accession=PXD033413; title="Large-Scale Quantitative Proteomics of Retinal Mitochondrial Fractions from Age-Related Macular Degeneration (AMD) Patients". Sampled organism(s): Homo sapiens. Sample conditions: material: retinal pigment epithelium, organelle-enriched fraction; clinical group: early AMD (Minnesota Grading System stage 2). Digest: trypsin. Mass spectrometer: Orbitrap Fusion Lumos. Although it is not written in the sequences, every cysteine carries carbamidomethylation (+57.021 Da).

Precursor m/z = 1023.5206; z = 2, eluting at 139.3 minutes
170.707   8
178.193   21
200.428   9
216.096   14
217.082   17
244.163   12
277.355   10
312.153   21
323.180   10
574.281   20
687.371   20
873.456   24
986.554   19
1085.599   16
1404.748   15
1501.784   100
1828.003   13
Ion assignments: 216.096 is SQ internal, 217.082 is b2, 244.163 is y2, 312.153 is b3-H2O, 574.281 is y5, 687.371 is y6, 873.456 is y8, 986.554 is y9, 1085.599 is y10, 1404.748 is y13, 1501.784 is y14
Leading candidate: ESLSQPGDFVLSVLSDQPK
Reliability: 99%
Mods: none
Molecular formula: C90H144N22O32
Mass error: -2.5 ppm
Explained intensity: 79%
Bonds covered: 9 of 18
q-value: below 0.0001
Measured neutral mass: 2045.027 Da
Residues the ladder does not order: E1-S2, L3-Q5, G7-F9, S12-V13, S15-Q17, P18-K19